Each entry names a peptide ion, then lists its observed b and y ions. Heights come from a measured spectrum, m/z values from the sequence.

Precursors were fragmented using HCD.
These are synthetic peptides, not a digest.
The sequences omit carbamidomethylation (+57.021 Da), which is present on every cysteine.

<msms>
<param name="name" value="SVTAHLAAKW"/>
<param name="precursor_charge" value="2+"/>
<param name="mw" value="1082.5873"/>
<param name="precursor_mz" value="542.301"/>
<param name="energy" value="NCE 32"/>
<mz>187.108 205.097 288.155 333.192 363.208 404.229 440.256 449.251 475.266 496.251 498.785 588.350 609.336 680.373 725.409 751.410 796.446 879.505 897.494</mz>
<y>0.870 1.000 0.250 0.410 0.340 0.160 0.140 0.730 0.320 0.600 0.200 0.410 0.710 0.900 0.540 0.910 0.280 0.260 0.950</y>
<label>"b2" "y1" "b3" "y2" "y6++" "y3" "b9++" "y8++" "y4" "b5" "y9++" "y5" "b6" "b7" "y6" "b8" "y7" "b9" "y8"</label>
</msms>

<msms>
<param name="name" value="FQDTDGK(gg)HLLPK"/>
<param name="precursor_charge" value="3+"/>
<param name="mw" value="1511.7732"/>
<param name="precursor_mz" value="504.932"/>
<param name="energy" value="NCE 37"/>
<mz>147.113 244.166 276.134 304.200 357.250 391.161 425.269 453.780 470.334 511.293 561.817 607.393 619.330 849.531 906.552 1021.579</mz>
<y>0.230 1.000 0.110 0.020 0.130 0.030 0.040 0.060 0.050 0.030 0.040 0.090 0.050 0.020 0.040 0.040</y>
<label>"y1" "y2" "b2" "y5++" "y3" "b3" "y6++" "y7++" "y4" "y8++" "y9++" "y5" "y10++" "y6" "y7" "y8"</label>
</msms>

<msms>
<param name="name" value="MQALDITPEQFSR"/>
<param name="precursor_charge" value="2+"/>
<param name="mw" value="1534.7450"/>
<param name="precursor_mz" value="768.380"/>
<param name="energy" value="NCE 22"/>
<mz>260.106 262.151 331.143 409.219 444.228 537.278 559.254 638.830 672.339 702.859 763.373 773.386 864.421 977.505 1092.532 1205.616 1274.609 1276.653</mz>
<y>0.545 0.045 0.545 0.045 0.250 0.045 0.318 0.045 0.295 0.068 1.000 0.295 0.955 0.364 0.727 0.341 0.023 0.614</y>
<label>"b2" "y2" "b3" "y3" "b4" "y4" "b5" "y11++" "b6" "y12++" "y6" "b7" "y7" "y8" "y9" "y10" "b11" "y11"</label>
</msms>

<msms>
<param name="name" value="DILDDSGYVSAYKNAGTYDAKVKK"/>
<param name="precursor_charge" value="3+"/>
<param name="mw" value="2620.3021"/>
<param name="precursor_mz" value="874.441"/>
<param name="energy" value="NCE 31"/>
<mz>147.113 229.118 275.208 342.202 374.276 426.253 457.229 502.371 505.287 572.256 573.408 659.288 661.875 688.435 716.310 743.407 778.925 822.441 851.499 871.975 879.373 953.507 982.018 1009.568 1025.534 1080.605 1083.047 1140.561 1194.648 1197.103 1322.743 1485.806</mz>
<y>0.030 1.000 0.100 0.140 0.090 0.030 0.050 0.040 0.020 0.040 0.190 0.020 0.060 0.030 0.020 0.090 0.060 0.270 0.050 0.220 0.020 0.100 0.220 0.120 0.320 0.060 0.350 0.840 0.130 0.680 0.030 0.050</y>
<label>"y1" "b2" "y2" "b3" "y3" "y7++" "b4" "y4" "y9++" "b5" "y5" "b6" "y12++" "y6" "b7" "y13++" "y14++" "y15++" "y7" "y16++" "b8" "y17++" "y18++" "y9" "y19++" "y10" "y20++" "y21++" "y11" "y22++" "y12" "y13"</label>
</msms>

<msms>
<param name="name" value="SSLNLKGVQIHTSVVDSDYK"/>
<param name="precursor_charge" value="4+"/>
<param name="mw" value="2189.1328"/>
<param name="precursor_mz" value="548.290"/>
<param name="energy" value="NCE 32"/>
<mz>147.113 175.071 310.176 402.198 425.203 512.235 515.282 559.293 575.772 589.338 596.988 627.262 632.314 635.002 639.862 672.697 683.378 701.708 726.330 732.912 745.878 774.389 782.446 825.399 838.436 839.960 894.978 912.431 952.000 1013.479 1150.537 1490.749</mz>
<y>0.430 0.330 1.000 0.040 0.090 0.410 0.060 0.110 0.100 0.130 0.050 0.530 0.060 0.180 0.110 0.440 0.120 0.250 0.240 0.050 0.040 0.310 0.040 0.130 0.230 0.040 0.070 0.200 0.060 0.280 0.090 0.040</y>
<label>"y1" "b2" "y2" "b4" "y3" "y4" "b5" "y15+++" "y10++" "b11++" "y16+++" "y5" "y11++" "y17+++" "b12++" "y18+++" "b13++" "y19+++" "y6" "b14++" "y13++" "y14++" "b15++" "y7" "y15++" "b16++" "y16++" "y8" "y17++" "y9" "y10" "y13"</label>
</msms>

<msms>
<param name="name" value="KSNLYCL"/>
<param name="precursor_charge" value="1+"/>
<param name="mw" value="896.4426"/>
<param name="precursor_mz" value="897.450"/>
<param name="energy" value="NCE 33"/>
<mz>216.134 292.133 330.177 443.261 455.196 606.325 766.355</mz>
<y>0.180 1.000 0.370 0.830 0.330 0.990 0.390</y>
<label>"b2" "y2" "b3" "b4" "y3" "b5" "b6"</label>
</msms>

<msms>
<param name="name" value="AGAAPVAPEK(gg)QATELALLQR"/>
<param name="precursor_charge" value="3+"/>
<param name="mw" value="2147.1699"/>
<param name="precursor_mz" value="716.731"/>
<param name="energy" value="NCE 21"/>
<mz>129.066 175.119 200.103 271.140 303.178 368.193 416.262 467.261 472.282 529.346 538.298 567.799 600.383 603.317 653.841 713.467 718.362 774.904 805.947 810.423 841.465 842.509 866.965 890.999 939.526 943.557 975.044 1014.594</mz>
<y>0.010 0.010 0.170 0.280 0.030 0.020 0.050 0.070 0.010 0.060 0.130 0.010 0.090 0.020 0.010 0.050 0.020 0.030 0.230 0.020 0.110 0.050 0.010 0.040 1.000 0.060 0.030 0.020</y>
<label>"b2" "y1" "b3" "b4" "y2" "b5" "y3" "b6" "y8++" "y4" "b7" "b11++" "y5" "b12++" "b13++" "y6" "b14++" "b15++" "y13++" "b16++" "y14++" "y7" "b17++" "y15++" "y16++" "y8" "y17++" "y9"</label>
</msms>

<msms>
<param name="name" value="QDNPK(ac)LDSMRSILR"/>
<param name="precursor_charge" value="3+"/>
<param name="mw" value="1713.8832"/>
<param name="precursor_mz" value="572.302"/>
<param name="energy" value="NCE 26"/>
<mz>175.119 244.093 358.136 431.750 455.188 489.263 545.805 630.858 679.385 736.406 793.920</mz>
<y>0.040 0.090 0.050 0.190 0.050 0.280 0.450 0.190 1.000 0.420 0.190</y>
<label>"y1" "b2" "b3" "y7++" "b4" "y8++" "y9++" "y10++" "y11++" "y12++" "y13++"</label>
</msms>

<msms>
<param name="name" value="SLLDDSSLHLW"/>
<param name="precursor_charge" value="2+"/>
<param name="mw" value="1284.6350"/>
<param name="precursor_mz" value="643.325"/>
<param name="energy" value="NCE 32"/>
<mz>201.123 205.097 314.207 318.181 429.234 455.240 543.267 544.261 568.324 631.293 655.356 742.388 857.415 968.468 972.442 1081.552 1085.526</mz>
<y>1.000 0.130 0.060 0.060 0.030 0.380 0.030 0.010 0.060 0.020 0.050 0.200 0.320 0.030 0.700 0.020 0.600</y>
<label>"b2" "y1" "b3" "y2" "b4" "y3" "y9++" "b5" "y4" "b6" "y5" "y6" "y7" "b9" "y8" "b10" "y9"</label>
</msms>

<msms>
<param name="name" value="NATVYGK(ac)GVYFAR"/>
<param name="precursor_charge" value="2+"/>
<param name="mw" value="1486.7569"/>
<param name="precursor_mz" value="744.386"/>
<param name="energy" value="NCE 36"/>
<mz>175.119 186.087 246.156 287.135 386.203 393.224 441.745 556.288 655.356 712.378 882.483 939.505 1102.568 1201.636 1302.684</mz>
<y>0.130 0.220 0.050 0.120 0.010 0.070 0.020 0.170 0.050 0.350 0.110 0.670 1.000 0.320 0.150</y>
<label>"y1" "b2" "y2" "b3" "b4" "y3" "y7++" "y4" "y5" "y6" "y7" "y8" "y9" "y10" "y11"</label>
</msms>

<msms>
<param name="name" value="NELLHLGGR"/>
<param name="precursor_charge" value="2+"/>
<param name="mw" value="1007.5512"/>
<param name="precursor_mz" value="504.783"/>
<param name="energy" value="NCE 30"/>
<mz>175.119 232.140 244.093 270.156 289.162 326.698 357.177 383.240 402.246 447.761 470.261 539.305 607.320 652.389 720.404 765.473 777.425</mz>
<y>0.040 0.030 0.680 0.270 0.300 0.120 0.540 0.260 0.400 0.110 0.050 1.000 0.100 0.760 0.060 0.450 0.010</y>
<label>"y1" "y2" "b2" "y5++" "y3" "y6++" "b3" "y7++" "y4" "y8++" "b4" "y5" "b5" "y6" "b6" "y7" "b7"</label>
</msms>

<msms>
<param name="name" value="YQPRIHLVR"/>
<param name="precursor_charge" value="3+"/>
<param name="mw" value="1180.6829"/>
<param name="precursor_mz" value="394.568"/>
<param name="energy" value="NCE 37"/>
<mz>175.119 262.669 274.187 292.129 319.211 387.271 397.261 445.788 509.817 524.330 545.283 637.414</mz>
<y>0.900 0.120 0.190 0.050 0.020 0.310 0.090 1.000 0.090 0.350 0.040 0.360</y>
<label>"y1" "y4++" "y2" "b2" "y5++" "y3" "y6++" "y7++" "y8++" "y4" "b4" "y5"</label>
</msms>

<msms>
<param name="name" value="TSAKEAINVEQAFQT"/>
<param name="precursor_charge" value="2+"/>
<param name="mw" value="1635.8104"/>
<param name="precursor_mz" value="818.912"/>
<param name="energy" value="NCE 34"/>
<mz>120.066 189.087 248.124 260.124 388.219 395.193 408.217 457.751 466.230 517.262 522.272 586.301 588.299 621.820 701.383 815.426 914.494 1043.537 1171.595 1242.632 1389.701</mz>
<y>0.245 0.286 0.755 0.061 0.245 0.184 0.531 0.428 0.041 0.592 0.449 0.143 0.857 0.367 0.877 1.000 0.592 0.490 0.122 0.184 0.041</y>
<label>"y1" "b2" "y2" "b3" "b4" "y3" "b8++" "b9++" "y4" "b5" "b10++" "b11++" "b6" "b12++" "b7" "b8" "b9" "b10" "b11" "b12" "b13"</label>
</msms>

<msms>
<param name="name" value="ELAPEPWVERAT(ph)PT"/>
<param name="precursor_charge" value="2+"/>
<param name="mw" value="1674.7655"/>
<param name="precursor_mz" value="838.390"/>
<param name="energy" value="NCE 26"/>
<mz>217.118 243.134 314.171 540.266 568.760 625.271 681.808 754.313 853.382 922.467 1136.514 1265.556 1278.648 1362.609</mz>
<y>0.270 0.210 0.130 0.090 0.460 0.060 1.000 0.110 0.090 0.030 0.570 0.060 0.040 0.350</y>
<label>"y2" "b2" "b3" "b5" "y9++" "y5" "y11++" "y6" "y7" "b8" "y9" "y10" "b11" "y11"</label>
</msms>